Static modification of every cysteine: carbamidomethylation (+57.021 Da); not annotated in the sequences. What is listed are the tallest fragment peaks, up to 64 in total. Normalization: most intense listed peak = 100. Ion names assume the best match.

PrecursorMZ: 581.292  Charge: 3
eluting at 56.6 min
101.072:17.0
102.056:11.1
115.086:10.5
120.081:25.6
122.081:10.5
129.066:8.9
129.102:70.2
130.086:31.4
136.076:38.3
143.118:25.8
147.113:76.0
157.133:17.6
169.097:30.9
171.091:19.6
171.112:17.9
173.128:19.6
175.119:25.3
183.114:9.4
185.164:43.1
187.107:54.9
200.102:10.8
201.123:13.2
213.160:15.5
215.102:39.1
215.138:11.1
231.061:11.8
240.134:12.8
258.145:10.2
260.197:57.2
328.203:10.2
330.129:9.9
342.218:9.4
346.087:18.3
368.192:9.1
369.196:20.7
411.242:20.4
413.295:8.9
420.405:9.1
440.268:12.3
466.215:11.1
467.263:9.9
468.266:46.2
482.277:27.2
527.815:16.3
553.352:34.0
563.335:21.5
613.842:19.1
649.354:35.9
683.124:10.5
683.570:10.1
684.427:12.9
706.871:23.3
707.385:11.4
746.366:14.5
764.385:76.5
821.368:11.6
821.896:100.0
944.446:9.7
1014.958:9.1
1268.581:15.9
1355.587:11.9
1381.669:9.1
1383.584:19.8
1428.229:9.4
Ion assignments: y1 147.113, y2 260.197, y6 684.427, y9 2+ 527.815, y11 2+ 613.842, y12 2+ 649.354, y13 2+ 706.871, y14 2+ 764.385, y15 2+ 821.896, b2 215.102, b3 330.129, y1-H2O 129.102, y1-NH3 130.086, a2 187.107, int DDD 346.087, E immonium 102.056
Call: VDDDAGDVDRPEVVLK, high
Modifications: none
Monoisotopic mass: 1740.8530 Da
Bonds covered: 9 of 15
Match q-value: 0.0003
Source protein: RNA helicase (AXG93_1923s1700, A0A176VDJ7)
Protein positions: 100-115
Taxon: Marchantia polymorpha
Precursor neutral mass: 1740.854 Da

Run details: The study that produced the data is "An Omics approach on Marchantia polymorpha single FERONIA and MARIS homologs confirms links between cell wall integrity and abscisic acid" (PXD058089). The material is from Marchantia polymorpha. Recorded for this sample: run type: fraction series; material: thallus with rhizoids; pooled conditions: Tak-1, Tak-2, Mpfer-1, Mpmri-1; extract: strong cation exchange fractionation; fraction: SCX fraction 6. Digest: trypsin. Mass spectrometer: Q Exactive Plus. Fragmentation method: HCD.